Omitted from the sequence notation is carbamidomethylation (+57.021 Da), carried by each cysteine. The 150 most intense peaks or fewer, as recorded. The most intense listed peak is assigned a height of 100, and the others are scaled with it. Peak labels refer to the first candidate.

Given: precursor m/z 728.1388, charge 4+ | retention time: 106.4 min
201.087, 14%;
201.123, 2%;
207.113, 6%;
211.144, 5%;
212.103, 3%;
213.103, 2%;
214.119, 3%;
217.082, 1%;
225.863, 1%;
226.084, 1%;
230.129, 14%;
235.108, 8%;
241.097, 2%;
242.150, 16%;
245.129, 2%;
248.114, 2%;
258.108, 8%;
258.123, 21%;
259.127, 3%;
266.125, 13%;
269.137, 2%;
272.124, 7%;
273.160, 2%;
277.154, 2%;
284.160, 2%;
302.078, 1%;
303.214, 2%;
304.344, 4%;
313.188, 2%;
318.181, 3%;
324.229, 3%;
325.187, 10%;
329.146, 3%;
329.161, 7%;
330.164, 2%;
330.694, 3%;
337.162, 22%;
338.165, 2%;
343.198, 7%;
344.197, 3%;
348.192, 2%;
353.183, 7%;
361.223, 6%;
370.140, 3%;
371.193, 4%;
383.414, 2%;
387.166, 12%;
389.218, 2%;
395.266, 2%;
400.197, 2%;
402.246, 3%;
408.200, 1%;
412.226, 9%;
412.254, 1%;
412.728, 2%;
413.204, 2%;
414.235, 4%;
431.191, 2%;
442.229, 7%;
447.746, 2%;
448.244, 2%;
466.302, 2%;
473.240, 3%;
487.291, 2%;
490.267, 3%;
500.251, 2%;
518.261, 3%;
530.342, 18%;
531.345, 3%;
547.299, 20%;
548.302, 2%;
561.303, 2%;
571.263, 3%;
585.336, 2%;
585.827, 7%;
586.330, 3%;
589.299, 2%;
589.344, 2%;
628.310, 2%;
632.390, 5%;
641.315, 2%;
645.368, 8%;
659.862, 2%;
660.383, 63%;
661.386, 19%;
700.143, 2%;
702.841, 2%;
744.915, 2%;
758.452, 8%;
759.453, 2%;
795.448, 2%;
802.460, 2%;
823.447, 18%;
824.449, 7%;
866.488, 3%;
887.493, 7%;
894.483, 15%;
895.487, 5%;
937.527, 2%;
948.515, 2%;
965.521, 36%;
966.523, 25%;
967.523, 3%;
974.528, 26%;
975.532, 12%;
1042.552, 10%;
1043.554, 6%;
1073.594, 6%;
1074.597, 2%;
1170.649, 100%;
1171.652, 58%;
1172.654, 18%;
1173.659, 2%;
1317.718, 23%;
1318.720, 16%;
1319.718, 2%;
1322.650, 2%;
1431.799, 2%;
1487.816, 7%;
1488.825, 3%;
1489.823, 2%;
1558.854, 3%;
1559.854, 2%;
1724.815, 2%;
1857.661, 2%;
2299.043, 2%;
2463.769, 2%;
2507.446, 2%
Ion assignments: y2 (303.214), y4 (530.342), y5 (645.368), y6 (758.452), y7 (887.493), y8 (974.528), y9 (1073.594), y10 (1170.649), y10 2+ (585.827), y11 (1317.718), y13 (1487.816), y14 (1558.854), b3 (266.125), b4 (337.162), b6 (547.299), b7 (660.383), b7 2+ (330.694), b8 (823.447), b8 2+ (412.226), b9 (894.483), b9 2+ (447.746), b10 (965.521), b3-H2O (248.114), a7 (632.390), a8 (795.448), a9 (866.488), a10 (937.527), internal AE (201.087), internal YA-CO (207.113), internal PI (211.144), internal SE (217.082), internal AW-CO (230.129), internal YA (235.108), internal AGL (242.150), internal FP (245.129), internal EAG (258.108), internal AW (258.123), internal AEA (272.124), internal LY (277.154), internal PVS (284.160), internal GLF (318.181), internal PIL (324.229), internal AEAG (329.146), internal AAW (329.161), internal SEL (330.164), internal FPV (344.197), internal LYA (348.192), internal EAGL (371.193), internal WAE (387.166), internal AGLF (389.218), internal APIL (395.266), internal AAWA (400.197), internal PVSE (413.204), internal PILY (487.291), internal PVSELD (641.315), internal AW 13C (259.127), b4 13C (338.165), b8 2+ 13C (412.728), b9 2+ 13C (448.244), y4 13C (531.345), b6 13C (548.302), y10 2+ 13C (586.330), b7 13C (661.386), y6 13C (759.453), b8 13C (824.449), b9 13C (895.487), b10 13C (966.523), b10 13C2 (967.523), y8 13C (975.532), y9 13C (1074.597), y10 13C (1171.652), y10 13C2 (1172.654), y10 13C3 (1173.659), y11 13C (1318.720), y11 13C2 (1319.718), y13 13C (1488.825), y13 13C2 (1489.823), y14 13C (1559.854)
Proposed peptides:
1. GHAAPILYAAWAEAGLFPVSELDNLRK 99%
PTMs: none
Explained intensity: 85%
Bond coverage: 18 of 26
Peptide ends: one end was not made by the enzyme

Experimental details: Digest: trypsin. The measurements were made on Q Exactive.